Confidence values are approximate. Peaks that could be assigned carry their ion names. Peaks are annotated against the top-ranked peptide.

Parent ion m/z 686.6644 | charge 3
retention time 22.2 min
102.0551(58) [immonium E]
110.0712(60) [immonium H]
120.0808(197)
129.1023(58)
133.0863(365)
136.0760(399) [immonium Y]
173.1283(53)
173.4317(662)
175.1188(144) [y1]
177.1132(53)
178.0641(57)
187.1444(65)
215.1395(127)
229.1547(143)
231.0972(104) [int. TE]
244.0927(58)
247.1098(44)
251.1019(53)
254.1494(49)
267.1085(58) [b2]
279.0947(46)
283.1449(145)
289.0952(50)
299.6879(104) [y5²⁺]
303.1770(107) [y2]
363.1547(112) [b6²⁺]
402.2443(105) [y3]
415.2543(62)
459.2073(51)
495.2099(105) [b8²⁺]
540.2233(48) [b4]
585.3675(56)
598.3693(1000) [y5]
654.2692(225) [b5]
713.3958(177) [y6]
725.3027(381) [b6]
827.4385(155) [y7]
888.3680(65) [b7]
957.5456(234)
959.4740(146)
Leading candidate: HELC(cam)NAYTELNDPVVQR, probability 99%
Chemical formula: C87H136N26O30S
Calculated monoisotopic mass: 2056.9636 Da
Precursor mass error: +3.8 ppm
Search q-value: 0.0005
Observed mass: 2056.971 Da

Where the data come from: organism=Arabidopsis thaliana. Sample conditions: strain: T87 cell line; material: cultured cells; genotype: stably expressing 3xFLAG-10xHis-NRPE1 and GFP; extract: anti-FLAG affinity purified Pol V complex; medium: JPL3 medium. Proteolytic enzyme: trypsin. Spectra were acquired by HCD fragmentation; the instrument was Q Exactive.